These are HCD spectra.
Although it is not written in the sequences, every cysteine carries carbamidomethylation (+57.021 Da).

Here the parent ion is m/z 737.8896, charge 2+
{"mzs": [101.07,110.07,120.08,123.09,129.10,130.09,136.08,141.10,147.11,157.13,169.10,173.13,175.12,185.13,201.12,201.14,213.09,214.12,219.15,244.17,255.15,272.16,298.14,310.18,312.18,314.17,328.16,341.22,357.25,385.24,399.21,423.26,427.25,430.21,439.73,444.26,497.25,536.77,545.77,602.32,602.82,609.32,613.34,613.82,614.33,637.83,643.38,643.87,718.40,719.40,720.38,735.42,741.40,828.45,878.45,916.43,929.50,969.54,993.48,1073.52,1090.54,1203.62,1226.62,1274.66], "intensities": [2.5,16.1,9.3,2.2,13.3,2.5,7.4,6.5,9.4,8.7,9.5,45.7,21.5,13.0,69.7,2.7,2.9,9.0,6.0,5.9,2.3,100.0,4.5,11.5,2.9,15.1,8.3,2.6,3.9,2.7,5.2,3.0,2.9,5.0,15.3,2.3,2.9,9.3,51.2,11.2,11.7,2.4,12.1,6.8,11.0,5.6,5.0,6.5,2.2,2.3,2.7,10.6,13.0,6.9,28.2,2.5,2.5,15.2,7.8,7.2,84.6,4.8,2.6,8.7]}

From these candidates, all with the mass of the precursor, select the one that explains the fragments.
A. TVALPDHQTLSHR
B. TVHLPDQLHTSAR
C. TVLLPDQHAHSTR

(A)

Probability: 99%
Fragment ions:
- 101.07: immonium Q
- 110.07: immonium H
- 157.13: internal AL-CO
- 173.13: a2
- 175.12: y1
- 185.13: internal AL
- 201.12: b2
- 213.09: internal PD
- 244.17: a3
- 272.16: b3
- 312.18: y2
- 357.25: a4
- 385.24: b4
- 399.21: y3
- 439.73: y7^2
- 497.25: y8^2
- 536.77: y9-H2O^2
- 545.77: y9^2
- 602.32: y10^2
- 602.82: y10^2+i
- 613.34: y5
- 637.83: y11^2
- 741.40: y6
- 878.45: y7
- 993.48: y8
- 1090.54: y9
- 1203.62: y10
- 1274.66: y11